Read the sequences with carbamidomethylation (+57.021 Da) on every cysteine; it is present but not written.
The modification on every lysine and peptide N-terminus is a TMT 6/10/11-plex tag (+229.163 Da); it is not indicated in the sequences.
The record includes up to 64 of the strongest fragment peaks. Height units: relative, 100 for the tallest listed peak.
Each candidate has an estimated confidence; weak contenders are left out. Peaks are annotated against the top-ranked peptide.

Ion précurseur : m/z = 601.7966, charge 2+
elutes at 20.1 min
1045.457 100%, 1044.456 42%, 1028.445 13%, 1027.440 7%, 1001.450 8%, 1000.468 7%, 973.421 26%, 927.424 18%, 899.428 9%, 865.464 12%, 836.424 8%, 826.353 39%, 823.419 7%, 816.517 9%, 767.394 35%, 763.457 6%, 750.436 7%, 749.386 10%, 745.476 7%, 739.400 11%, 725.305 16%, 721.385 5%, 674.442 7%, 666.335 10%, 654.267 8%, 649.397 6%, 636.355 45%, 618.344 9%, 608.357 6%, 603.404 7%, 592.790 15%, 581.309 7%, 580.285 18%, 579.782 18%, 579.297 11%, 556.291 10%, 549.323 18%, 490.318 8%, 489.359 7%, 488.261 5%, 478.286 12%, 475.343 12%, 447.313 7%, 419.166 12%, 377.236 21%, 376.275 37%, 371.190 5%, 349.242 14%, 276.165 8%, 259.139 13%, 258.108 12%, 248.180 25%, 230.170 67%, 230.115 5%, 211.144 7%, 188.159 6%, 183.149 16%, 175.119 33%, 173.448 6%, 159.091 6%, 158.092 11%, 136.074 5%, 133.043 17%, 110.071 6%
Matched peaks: 175.119 -> y1 +R, 276.165 -> y2 +T, 654.267 -> y5 +SMC, 725.305 -> y6 +A, 826.353 -> y7 +T, 377.236 -> b1 +F, 478.286 -> b2 +T, 549.323 -> b3 +A, 636.355 -> b4 +S, 767.394 -> b5 +M, 927.424 -> b6 +C, 158.092 -> y1-NH3, 259.139 -> y2-NH3, 419.166 -> y3-NH3, 618.344 -> b4-H2O, 749.386 -> b5-H2O, 349.242 -> a1, 608.357 -> a4, 739.400 -> a5, 899.428 -> a6, 592.790 -> prec-H2O 2+, 133.043 -> Imm-C(cam), 230.170 -> tag ion
Sequence: FTASMCTR (99%)
Chemical formula: C47[13C]4H84N13[15N]O15S2
Error: -0.0 ppm
Bonds covered: 7 of 7

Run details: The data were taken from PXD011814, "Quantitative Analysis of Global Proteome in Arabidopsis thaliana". Sample: Arabidopsis thaliana. Protein cleavage by trypsin. Instrument and fragmentation method: Q Exactive, HCD.